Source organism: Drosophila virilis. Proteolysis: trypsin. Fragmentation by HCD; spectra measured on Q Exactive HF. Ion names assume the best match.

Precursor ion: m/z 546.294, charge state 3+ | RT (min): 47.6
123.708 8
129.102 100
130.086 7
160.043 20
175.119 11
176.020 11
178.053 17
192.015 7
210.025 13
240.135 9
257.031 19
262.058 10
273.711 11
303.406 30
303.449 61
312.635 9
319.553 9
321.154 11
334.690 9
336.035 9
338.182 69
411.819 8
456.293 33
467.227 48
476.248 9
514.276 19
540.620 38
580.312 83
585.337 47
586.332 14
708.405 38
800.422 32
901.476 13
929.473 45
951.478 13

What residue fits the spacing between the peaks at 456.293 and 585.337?
For a gap of 129.044, the match is glutamate (E), with residue mass 129.043.

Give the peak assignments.
175.12 y1 +R; 338.18 y2 +Y; 467.23 y3 +E; 580.31 y4 +I; 708.41 y5 +K; 951.48 y8 +GGE; 476.25 y8^2; 456.29 b4; 585.34 b5 +E; 800.42 b8 +TGG; 929.47 b9 +E; 321.15 y2-17; 334.69 b6-18^2; 901.48 a9; 540.62 prec-17^3

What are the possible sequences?
RISVETGGEKIEYR
Conf.: 0.99

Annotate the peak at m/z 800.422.
m/z: 800.422 | Ion: b8 | Description: the first 8 residues (RISVETGG), charge 1+